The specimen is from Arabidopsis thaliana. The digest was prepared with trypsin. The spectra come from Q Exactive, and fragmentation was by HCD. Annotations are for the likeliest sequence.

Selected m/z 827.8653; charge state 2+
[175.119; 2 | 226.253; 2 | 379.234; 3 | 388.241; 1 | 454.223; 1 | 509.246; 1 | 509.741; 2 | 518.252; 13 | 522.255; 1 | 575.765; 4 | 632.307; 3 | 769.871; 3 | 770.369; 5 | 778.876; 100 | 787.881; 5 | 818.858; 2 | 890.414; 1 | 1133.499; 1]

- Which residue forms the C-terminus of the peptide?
  It is arginine (R).

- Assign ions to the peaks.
  175.119: y1
388.241: y3
454.223: y7(2+)
509.246: y8-H2O(2+)
509.741: y8-NH3(2+)
518.252: y8(2+)
522.255: b5-H3PO4
575.765: y9(2+)
632.307: y10(2+)
778.876: precursor-H3PO4(2+)
818.858: precursor-H2O(2+)
890.414: y7-NH3
1133.499: y9-NH3

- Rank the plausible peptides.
  [-17.0265]-QLS[+79.9663]IDQFENEGRR
Conf.: 0.99